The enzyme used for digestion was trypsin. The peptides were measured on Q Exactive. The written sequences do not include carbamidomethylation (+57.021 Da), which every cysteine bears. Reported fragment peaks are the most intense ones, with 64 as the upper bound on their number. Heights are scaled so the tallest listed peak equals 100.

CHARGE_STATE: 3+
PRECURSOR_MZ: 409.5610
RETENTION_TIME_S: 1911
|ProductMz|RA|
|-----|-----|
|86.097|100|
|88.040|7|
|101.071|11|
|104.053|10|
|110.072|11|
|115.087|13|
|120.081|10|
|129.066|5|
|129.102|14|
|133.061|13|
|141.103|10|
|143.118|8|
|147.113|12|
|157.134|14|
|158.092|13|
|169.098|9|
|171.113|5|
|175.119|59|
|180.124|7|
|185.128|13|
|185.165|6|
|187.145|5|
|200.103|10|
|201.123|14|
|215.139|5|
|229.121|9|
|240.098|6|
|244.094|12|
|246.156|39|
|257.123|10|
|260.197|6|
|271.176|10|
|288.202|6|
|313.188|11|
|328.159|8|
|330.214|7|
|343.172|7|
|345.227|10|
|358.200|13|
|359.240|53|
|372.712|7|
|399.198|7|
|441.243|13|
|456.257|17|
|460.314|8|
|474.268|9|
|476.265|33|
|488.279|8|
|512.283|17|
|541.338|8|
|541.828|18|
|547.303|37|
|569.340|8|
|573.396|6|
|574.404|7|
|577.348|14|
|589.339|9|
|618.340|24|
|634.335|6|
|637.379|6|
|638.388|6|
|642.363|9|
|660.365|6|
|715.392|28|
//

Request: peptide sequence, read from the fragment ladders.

A neutral mass of 1225.661 Da follows from the precursor at m/z 409.5610 with charge 3+.

y series from the C-terminal end, starting value H2O + H+ (19.018):
y1 175.119: +156.101 = R
y2 288.202: +113.083 = L/I
y4 476.265: +188.063 = a gap consistent with G + M, or S + T
y5 547.303: +71.038 = A
y6 618.340: +71.037 = A
y7 715.392: +97.052 = P
Last y ion to whole peptide (MH+): 511.28 = a stretch of undetermined residues

b fragments, read from the N-terminus, starting with one proton (1.007):
b2 185.128: +184.121 = a gap consistent with A + L/I
b3 313.188: +128.060 = Q
b4 441.243: +128.055 = Q
b5 512.283: +71.040 = A

Partial sequence: <184.121>QQAPAA<188.063>LR. Any L could be I.

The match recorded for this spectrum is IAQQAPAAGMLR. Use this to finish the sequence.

184.121: IA, 184.121 by calculation
188.063: GM, 188.062 by calculation
Total: 1225.660 Da calculated, 1225.661 Da from the precursor.

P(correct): 0.99
Peaks accounted for: imm(L/I) at 86.10, y1 at 175.12, y5 at 547.30, y4 at 476.27, y7 at 715.39, y6 at 618.34, b5 at 512.28, a2 at 157.13, y7++ at 358.20, y1-NH3 at 158.09, b4 at 441.24, b2 at 185.13, b3 at 313.19, imm(Q) at 101.07, imm(M) at 104.05, int(AP-CO) at 141.10, y2-NH3 at 271.18, int(AQ) at 200.10, int(QQ) at 257.12, int(AP) at 169.10, int(AQQ) at 328.16, int(AQQA) at 399.20, y2 at 288.20, int(AG) at 129.07
Probable second peptide in the scan: GRELIATELAR (3+, m/z 410.24): y2 at 246.16, b3 at 343.17, y3 at 359.24, b4 at 456.26, y4 at 488.28, b5 at 569.34, y6 at 660.37